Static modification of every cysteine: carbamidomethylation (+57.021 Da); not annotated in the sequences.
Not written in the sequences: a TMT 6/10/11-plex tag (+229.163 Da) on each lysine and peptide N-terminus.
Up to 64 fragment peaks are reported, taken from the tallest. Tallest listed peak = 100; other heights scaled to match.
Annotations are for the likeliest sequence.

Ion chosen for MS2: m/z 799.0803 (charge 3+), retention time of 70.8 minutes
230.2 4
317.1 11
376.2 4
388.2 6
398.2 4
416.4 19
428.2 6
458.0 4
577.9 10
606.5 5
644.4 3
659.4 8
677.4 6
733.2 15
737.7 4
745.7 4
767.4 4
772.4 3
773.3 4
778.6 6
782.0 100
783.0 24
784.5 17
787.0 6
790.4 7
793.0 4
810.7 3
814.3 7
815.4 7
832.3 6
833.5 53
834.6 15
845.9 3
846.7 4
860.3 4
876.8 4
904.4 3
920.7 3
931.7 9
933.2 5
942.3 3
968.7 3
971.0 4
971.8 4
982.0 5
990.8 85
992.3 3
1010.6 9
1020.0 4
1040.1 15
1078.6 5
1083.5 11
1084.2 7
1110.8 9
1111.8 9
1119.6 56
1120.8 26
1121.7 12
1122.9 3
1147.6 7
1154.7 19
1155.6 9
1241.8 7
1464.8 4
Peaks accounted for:
376.2 → y1 +K
606.5 → y3 +TE
677.4 → y4 +A
833.5 → y6 +GV
1154.7 → y9 +PSD[Cation:Na]
577.9 → y9++
1464.8 → y11 +FY
733.2 → y11++
876.8 → y14++ +STV
942.3 → y15++ +M
990.8 → y16++ +P
1040.1 → y17++ +V
317.1 → b1 +S
416.4 → b2 +V
644.4 → b4 +PM
931.7 → b7 +STV
1078.6 → b8 +F
1241.8 → b9 +Y
782.0 → b12++ +PSD[Cation:Na]
810.7 → b13++ +G
1010.6 → b17++
398.2 → b2-H2O
659.4 → y10++ or y4-H2O
834.6 → y6 isotope
1155.6 → y9 isotope
Candidate: SVPMSTVFYPSDGVATEK, carrying a sodium ion in place of a proton (+21.982 Da) at an undetermined site
How sure: strong, 90%
Source protein: Transketolase (Tkt, P40142)
Protein positions: 439-456
Species: Mus musculus

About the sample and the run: Species listed for the study: Homo sapiens and Mus musculus. Experimental condition: material: sorted blood reticulocytes; method: TMT multiplexed, SPS-MS3 with FAIMS; fraction: BPRP fraction 09. enzyme=trypsin. Peptide fragmentation: CID. Fragment m/z values are accurate only to about 0.5.